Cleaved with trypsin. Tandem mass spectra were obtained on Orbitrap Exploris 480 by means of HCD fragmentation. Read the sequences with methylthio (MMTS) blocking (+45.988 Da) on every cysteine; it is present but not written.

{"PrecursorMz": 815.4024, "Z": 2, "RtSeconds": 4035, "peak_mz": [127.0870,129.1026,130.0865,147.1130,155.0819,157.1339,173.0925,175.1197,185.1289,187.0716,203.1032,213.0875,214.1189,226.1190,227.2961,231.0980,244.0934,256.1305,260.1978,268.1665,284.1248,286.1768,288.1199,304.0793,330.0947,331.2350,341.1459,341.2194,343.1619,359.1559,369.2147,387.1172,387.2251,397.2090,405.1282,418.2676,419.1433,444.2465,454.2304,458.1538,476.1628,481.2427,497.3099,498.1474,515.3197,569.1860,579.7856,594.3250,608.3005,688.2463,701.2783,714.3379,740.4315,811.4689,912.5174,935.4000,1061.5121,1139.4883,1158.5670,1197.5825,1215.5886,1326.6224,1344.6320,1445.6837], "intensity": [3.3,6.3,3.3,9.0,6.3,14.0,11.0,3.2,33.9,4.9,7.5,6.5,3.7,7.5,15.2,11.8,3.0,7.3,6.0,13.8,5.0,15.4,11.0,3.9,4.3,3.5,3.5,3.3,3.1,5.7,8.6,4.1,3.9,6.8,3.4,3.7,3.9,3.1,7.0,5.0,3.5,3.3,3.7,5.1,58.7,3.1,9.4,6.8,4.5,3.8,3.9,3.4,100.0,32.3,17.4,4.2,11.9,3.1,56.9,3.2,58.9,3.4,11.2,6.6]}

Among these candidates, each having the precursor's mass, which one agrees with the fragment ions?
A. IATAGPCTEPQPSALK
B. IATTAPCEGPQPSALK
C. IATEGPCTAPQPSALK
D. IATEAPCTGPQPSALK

Result: C, IATEGPCTAPQPSALK.

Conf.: confident
Peak assignments:
127.0870,int. GP-CO
129.1026,y1-H2O
130.0865,y1-NH3
147.1130,y1
155.0819,int. GP
157.1339,a2
173.0925,int. AT
185.1289,b2
187.0716,int. EG
203.1032,int. TE-CO
213.0875,int. TE-H2O
226.1190,int. PQ
231.0980,int. TE
256.1305,int. PSA
260.1978,y2
268.1665,b3-H2O
284.1248,int. EGP
286.1768,b3
288.1199,int. TEG
304.0793,int. GPC
331.2350,y3
359.1559,int. ATEG
369.2147,int. PSAL
397.2090,b4-H2O
405.1282,int. GPCT
418.2676,y4
419.1433,int. PCTA
454.2304,b5-H2O
481.2427,int. PQPSA
497.3099,y5-H2O
515.3197,y5
579.7856,y11 2+
594.3250,int. PQPSAL
608.3005,y12 2+
714.3379,y14-H2O 2+
740.4315,y7
811.4689,y8
912.5174,y9
1061.5121,y10
1158.5670,y11
1197.5825,y12-H2O
1215.5886,y12
1326.6224,y13-H2O
1344.6320,y13
1445.6837,y14